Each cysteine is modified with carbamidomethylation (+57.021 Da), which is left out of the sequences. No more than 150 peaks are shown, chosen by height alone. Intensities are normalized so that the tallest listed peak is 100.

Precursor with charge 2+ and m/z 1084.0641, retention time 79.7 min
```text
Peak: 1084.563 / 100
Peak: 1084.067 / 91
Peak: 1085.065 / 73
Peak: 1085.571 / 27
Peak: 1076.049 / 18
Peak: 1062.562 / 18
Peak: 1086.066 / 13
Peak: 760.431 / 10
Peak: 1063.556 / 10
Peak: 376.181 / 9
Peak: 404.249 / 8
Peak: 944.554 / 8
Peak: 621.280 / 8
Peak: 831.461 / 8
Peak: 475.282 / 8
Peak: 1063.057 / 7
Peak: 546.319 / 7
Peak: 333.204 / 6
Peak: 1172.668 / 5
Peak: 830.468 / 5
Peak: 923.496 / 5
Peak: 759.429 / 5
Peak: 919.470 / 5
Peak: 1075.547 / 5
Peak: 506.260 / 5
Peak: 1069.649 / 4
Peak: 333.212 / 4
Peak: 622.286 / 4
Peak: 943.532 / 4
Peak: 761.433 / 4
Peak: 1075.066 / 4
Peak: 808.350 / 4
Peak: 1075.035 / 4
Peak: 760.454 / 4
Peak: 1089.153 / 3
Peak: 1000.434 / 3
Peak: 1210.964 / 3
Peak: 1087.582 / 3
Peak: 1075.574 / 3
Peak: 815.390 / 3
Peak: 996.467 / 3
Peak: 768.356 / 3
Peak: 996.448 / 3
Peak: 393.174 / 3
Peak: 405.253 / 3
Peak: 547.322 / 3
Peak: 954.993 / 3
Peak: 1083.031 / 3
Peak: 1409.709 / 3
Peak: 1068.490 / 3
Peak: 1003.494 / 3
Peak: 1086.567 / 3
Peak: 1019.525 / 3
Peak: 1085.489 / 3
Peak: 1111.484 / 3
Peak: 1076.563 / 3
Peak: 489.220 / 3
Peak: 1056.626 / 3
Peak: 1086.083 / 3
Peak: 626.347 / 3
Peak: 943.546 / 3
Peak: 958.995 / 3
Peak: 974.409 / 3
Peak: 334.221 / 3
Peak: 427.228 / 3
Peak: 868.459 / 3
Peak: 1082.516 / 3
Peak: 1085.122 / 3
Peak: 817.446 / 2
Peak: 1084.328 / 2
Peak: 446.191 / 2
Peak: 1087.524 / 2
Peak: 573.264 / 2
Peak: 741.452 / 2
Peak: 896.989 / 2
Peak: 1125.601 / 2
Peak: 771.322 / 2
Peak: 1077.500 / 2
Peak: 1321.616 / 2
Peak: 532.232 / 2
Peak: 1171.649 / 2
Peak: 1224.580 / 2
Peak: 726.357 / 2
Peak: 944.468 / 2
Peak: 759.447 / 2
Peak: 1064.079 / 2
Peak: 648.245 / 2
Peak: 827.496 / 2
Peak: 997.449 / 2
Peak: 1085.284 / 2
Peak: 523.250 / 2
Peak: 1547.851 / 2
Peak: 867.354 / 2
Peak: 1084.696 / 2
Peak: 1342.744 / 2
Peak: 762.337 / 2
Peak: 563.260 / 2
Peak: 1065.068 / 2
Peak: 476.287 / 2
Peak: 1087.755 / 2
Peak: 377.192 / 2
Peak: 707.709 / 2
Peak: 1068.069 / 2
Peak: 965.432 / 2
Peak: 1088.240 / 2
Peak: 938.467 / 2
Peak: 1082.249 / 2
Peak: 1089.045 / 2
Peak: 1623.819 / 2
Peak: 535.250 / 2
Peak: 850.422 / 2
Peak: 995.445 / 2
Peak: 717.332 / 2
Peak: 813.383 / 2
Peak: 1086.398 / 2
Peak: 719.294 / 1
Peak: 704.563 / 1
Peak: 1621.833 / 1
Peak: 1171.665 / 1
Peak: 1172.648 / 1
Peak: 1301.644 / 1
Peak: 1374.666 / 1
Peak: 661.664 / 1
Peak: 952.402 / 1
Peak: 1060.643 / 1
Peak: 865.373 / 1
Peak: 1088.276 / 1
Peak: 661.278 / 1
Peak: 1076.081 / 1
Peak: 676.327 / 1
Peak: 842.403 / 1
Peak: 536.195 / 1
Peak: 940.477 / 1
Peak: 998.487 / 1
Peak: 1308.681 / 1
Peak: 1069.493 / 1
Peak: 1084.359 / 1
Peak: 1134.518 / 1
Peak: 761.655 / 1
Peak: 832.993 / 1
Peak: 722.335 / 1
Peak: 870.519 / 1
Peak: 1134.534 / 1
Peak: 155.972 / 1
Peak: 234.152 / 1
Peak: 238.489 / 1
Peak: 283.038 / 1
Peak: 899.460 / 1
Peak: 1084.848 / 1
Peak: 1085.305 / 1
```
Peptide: LFDASSFGK[Carbamyl]DLLAGGVAAAVSK
Reliability: high, 90%
PTMs: carbamylation on K9; Chemical formula: C97H155N25O31; Calculated mass: 2166.1321 Da; Precursor error: -8.5 ppm; Explained intensity: 51%; Bonds covered: 14 of 21; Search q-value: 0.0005
Marked peaks: 333.212: y3 | 376.181: b3 | 393.174: internal ASSF | 404.249: y4 | 405.253: y4 isotope | 475.282: y5 | 476.287: y5 isotope | 546.319: y6 | 547.322: y6 isotope | 621.280: b6 | 622.286: b6 isotope | 759.429: y9 | 768.356: b7 | 817.446: y17²⁺ | 830.468: y10 | 943.546: y11 | 958.995: b20-NH3²⁺ | 996.467: b9 | 1056.626: y12 | 1075.066: prec-H2O²⁺ | 1075.574: prec-H2O²⁺ isotope | 1076.081: prec-H2O²⁺ 2nd isotope | 1084.067: prec²⁺ | 1084.563: prec²⁺ isotope | 1085.065: prec²⁺ 2nd isotope | 1111.484: b10 | 1171.665: y13 | 1224.580: b11 | 1342.744: y14 | 1621.833: b16

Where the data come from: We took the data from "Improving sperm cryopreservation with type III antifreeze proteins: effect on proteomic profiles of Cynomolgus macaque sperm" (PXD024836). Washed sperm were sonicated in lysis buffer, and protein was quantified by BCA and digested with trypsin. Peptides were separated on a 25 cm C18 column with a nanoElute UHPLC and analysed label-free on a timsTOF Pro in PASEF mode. Proteins were cut into peptides with trypsin. What were the spectra measured on? timsTOF Pro.